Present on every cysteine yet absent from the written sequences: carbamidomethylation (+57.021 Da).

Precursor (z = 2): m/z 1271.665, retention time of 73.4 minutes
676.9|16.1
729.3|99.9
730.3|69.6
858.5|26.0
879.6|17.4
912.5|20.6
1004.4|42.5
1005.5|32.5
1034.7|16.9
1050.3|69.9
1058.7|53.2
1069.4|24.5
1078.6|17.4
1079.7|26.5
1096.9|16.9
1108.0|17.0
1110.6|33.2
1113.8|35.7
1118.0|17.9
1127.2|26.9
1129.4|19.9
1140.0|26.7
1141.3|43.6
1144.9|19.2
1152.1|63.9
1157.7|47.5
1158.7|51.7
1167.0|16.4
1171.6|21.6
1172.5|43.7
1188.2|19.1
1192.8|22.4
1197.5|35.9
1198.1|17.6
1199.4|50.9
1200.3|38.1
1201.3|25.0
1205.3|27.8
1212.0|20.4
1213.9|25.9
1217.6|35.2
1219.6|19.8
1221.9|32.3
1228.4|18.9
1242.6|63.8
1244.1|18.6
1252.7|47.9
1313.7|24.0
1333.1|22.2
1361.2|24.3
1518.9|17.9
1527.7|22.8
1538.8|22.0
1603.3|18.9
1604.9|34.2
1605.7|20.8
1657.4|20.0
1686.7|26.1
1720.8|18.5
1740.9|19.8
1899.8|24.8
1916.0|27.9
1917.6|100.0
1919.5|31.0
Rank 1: AALGDQAPVDSWDLVFKPENIEK
Probability: 90%
Chemical formula: C115H176N28O37
Calculated mass: 2541.2751 Da
Backbone bonds with an ion: 4 of 22
Order taken from the database: A1-A7, P8-D10, S11-V15, F16-K17, P18-K23
Annotated peaks: 729.3 (y6) | 1004.4 (y8 +FK) | 1604.9 (y13) | 1916.0 (y16 +PVD) | 1538.8 (b15) | 1313.7 (y11-H2O) | 1005.5 (y8 13C) | 1605.7 (y13 13C)

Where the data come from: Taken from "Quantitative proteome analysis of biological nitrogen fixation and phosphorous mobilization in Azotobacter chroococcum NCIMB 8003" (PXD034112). Sample conditions: organism: Azotobacter chroococcum; strain: NCIMB 8003; material: cells. The digest was prepared with trypsin. Instrument: Orbitrap Fusion (fragmentation by CID). The fragment scans are low resolution (about ±0.5 m/z).